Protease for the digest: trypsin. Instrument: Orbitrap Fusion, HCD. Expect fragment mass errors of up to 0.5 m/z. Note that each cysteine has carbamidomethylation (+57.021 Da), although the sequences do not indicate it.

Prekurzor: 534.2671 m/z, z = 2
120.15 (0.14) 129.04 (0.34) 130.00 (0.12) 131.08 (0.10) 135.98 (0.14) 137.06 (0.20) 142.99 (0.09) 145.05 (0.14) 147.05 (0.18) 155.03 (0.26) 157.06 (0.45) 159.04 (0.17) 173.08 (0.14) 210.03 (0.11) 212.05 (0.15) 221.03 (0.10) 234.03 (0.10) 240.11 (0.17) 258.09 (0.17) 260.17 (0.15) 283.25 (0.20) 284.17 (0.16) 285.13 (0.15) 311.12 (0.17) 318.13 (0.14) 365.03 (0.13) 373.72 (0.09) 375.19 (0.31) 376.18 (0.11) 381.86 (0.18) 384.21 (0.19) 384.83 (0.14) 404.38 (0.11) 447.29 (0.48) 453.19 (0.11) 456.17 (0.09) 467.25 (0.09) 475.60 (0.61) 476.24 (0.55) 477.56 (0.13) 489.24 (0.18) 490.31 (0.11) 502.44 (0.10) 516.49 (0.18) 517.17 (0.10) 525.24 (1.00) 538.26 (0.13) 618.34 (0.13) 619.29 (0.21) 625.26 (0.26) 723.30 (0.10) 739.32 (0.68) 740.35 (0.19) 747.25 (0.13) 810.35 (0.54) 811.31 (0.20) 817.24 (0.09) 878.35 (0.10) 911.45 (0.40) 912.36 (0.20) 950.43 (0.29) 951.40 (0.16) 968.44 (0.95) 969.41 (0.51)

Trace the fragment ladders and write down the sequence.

The precursor is at m/z 534.2671, its charge is 2+, and its neutral mass is 1066.520 Da.

Here is the y series, read from the C-terminus and starting from water plus a proton (19.018):
y 155.03: +136.01 = residues left unassigned
y 318.13: +163.10 = Y
y 375.19: +57.06 = G
y 538.26: +163.07 = Y
y 625.26: +87.00 = S
y 739.32: +114.06 = N
y 810.35: +71.03 = A
y 911.45: +101.10 = T
y 968.44: +56.99 = G
Delta (MH+ - last y): 99.09 = V

b ions read from the N-terminal end; the starting point is a proton (1.007):
b 157.06: +156.05 = a gap consistent with R, or G + V
b 258.09: +101.03 = T

Partial sequence: VGTANSYGY[136.01].

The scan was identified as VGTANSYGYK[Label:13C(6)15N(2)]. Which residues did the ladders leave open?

K[Label:13C(6)15N(2)] accounts for the 136.01 gap (calc. 136.109).
Total: 1066.517 Da calculated, 1066.520 Da from the precursor.

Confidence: confident
Peaks accounted for:
155.03  y1
318.13  y2
375.19  y3
538.26  y4
625.26  y5
739.32  y6
810.35  y7
911.45  y8
456.17  y8++
968.44  y9
157.06  b2
258.09  b3
137.06  y1-H2O
950.43  y9-H2O
240.11  b3-H2O
311.12  b4-H2O
129.04  a2
525.24  parent-H2O++
135.98  imm. Y
376.18  y3 iso1
740.35  y6 iso1
811.31  y7 iso1
912.36  y8 iso1
969.41  y9 iso1